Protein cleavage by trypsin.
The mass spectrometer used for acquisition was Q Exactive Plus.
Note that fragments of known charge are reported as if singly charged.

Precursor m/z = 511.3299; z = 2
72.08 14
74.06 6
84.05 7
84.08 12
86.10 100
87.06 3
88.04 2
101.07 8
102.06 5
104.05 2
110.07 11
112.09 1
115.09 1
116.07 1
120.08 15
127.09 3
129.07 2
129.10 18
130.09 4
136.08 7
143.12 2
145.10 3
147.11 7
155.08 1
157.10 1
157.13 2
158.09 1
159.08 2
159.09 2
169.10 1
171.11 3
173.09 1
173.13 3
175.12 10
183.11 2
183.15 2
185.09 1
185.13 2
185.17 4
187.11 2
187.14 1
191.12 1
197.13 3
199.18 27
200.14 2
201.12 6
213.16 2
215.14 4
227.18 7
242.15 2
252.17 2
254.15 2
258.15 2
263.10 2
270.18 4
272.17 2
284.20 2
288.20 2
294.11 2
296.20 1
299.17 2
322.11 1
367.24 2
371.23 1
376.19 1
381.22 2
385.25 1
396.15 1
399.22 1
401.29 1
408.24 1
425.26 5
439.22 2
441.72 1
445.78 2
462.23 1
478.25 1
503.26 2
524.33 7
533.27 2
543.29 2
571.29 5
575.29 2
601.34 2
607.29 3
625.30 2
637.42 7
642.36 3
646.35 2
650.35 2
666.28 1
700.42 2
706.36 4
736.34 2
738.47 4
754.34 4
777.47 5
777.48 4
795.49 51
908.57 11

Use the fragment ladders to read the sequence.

The precursor appears at m/z 511.3299 with charge 2+; its neutral mass is 1020.645 Da.

y series, C-terminal residue first, counted from water plus a proton (19.018):
y1 175.12: +156.10 = R
y2 288.20: +113.08 = L/I
y3 425.26: +137.06 = H
y4 524.33: +99.07 = V
y5 637.42: +113.09 = L/I
y6 738.47: +101.05 = T
y7 795.49: +57.02 = G
y8 908.57: +113.08 = L/I
Delta (MH+ - last y): 113.08 = L/I

From the N-terminus, the b series, with one proton (1.007) as its origin:
b2 227.18: +226.17 = tentatively L/I + L/I
b3 284.20: +57.02 = G
b4 385.25: +101.05 = T

The matched peptide is LLGTLVHLR, calculated mass 1020.644 Da. These steps cannot tell L from I.

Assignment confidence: 0.99
Fragment assignments: 72.08 V immonium | 74.06 T immonium | 86.10 L/I immonium | 110.07 H immonium | 112.09 R-NH3 immonium | 143.12 internal LG-CO | 158.09 y1-NH3 | 159.08 internal GT | 171.11 internal LG | 175.12 y1 | 185.17 internal LV-CO | 187.14 internal TL-CO | 197.13 internal TL-H2O | 199.18 a2 | 213.16 internal LV | 215.14 internal TL | 227.18 b2 | 284.20 b3 | 288.20 y2 | 367.24 b4-H2O | 371.23 internal GTLV | 385.25 b4 | 408.24 y3-NH3 | 425.26 y3 | 445.78 y8-H2O 2+ | 524.33 y4 | 637.42 y5 | 738.47 y6 | 777.47 y7-H2O | 795.49 y7 | 908.57 y8